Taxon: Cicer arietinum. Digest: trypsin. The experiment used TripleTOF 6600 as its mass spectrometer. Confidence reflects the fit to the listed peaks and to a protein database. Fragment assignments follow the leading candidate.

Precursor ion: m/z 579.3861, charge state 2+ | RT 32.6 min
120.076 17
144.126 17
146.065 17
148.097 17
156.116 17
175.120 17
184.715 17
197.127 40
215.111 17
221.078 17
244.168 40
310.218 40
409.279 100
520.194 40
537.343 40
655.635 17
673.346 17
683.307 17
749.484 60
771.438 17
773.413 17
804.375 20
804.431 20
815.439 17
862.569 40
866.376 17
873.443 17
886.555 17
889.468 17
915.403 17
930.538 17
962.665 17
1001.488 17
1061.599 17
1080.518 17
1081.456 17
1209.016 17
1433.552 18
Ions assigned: 244.168 = y2; 537.343 = y5; 749.484 = y7; 862.569 = y8; 197.127 = b2; 409.279 = b4
Leading candidate: VPVLVLPPVPK
Probability correct: 99%
Elemental formula: C58H100N12O12
Monoisotopic mass: 1156.7584 Da
Protein: Bifunctional dethiobiotin synthetase/7,8-diamino-pelargonic acid aminotransferase, mitochondrial (LOC101488228, A0A1S2YPB2)
Position in protein: 259-269
Species: Cicer arietinum
Measured neutral mass: 1156.758 Da
Residues the ladder does not order: V1-P2, V5-L6, P7-V9, P10-K11